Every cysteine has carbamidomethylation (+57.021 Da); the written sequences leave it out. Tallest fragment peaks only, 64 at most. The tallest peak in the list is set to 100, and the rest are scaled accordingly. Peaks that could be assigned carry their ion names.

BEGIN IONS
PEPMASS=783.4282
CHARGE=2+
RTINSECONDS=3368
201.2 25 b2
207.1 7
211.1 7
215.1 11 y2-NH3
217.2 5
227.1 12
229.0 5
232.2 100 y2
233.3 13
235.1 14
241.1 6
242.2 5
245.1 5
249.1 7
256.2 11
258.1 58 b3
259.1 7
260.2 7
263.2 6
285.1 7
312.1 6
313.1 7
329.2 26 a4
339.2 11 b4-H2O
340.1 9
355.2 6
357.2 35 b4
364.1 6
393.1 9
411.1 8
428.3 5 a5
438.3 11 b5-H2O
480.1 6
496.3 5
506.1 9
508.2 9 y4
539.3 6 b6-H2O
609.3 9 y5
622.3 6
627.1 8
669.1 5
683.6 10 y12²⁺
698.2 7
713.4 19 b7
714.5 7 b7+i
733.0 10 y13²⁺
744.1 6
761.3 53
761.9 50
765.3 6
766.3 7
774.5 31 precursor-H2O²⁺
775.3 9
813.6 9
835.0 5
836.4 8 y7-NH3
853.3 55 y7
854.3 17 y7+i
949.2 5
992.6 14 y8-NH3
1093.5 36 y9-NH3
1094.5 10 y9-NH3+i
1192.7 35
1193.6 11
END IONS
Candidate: TVGVVTRPFTFEGR 0.99
PTMs: none | Chemical formula: C71H112N20O20 | Precursor mass error: +3.6 ppm | Bond coverage: 8 of 13 | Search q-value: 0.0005 | Protein's organism: Bacillus subtilis

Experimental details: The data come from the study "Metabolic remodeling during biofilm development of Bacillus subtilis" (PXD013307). organism=Bacillus subtilis subsp. subtilis NCIB 3610 = ATCC 6051 = DSM 10. The sample: strain: NCIB 3610; material: pellicle biofilm cells; time: 32 h. Proteolysis was carried out with trypsin. Ion dissociation was performed by HCD. Low-resolution MS/MS; allow 0.5 m/z on fragment masses.